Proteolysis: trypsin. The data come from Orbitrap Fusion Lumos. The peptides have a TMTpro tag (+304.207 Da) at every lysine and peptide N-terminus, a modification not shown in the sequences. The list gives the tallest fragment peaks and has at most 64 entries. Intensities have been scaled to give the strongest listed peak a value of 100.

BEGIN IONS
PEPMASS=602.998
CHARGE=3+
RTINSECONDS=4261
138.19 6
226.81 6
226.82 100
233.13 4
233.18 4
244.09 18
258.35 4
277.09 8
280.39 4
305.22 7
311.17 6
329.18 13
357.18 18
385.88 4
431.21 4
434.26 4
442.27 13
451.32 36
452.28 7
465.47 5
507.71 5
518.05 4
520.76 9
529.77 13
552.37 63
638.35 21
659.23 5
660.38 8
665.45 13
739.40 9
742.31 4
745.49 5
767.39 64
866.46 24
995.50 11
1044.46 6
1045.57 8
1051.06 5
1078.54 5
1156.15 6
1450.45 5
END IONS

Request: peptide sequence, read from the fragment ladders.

Precursor m/z = 602.998, charge = 3+, neutral mass = 1805.972 Da.

y ions in order from the C-terminus, measured from water plus a proton (19.018):
y1 451.32: +432.30 = K(+304.21)
y2 552.37: +101.05 = T
y3 665.45: +113.08 = L/I
Subtract the last y ion from the whole peptide (MH+): 1141.53 = a gap that this step does not resolve

b ions read from the N-terminal end; the starting point is a proton (1.007):
b1 452.28: +451.27 = F with the terminal +304.21
b(n) 638.35: +186.07 = perhaps W, or A + D, or E + G (order unknown)
b(n) 767.39: +129.04 = E
b(n) 866.46: +99.07 = V
b(n) 995.50: +129.04 = E

b 995.50 plus y 665.45 differs from the neutral mass plus two protons by 147.04 = M(+15.99)

Sequence with mass gaps: F{186.07}EVEM(+15.99)LTK. I and L are not distinguished.

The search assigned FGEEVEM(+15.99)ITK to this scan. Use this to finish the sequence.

Gap 186.07 -> GE (186.064)
The whole peptide comes to 1805.973 Da, against 1805.972 measured.

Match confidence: 0.99
Interpreted peaks:
767.39 b4+
552.37 y2+
451.32 y1+
866.46 b5+
638.35 b3+
665.45 y3+
995.50 b6+
739.40 a4+
277.09 internal EM(+15.99)
452.28 b1+
305.22 intact tag
1078.54 b7-CH4SO+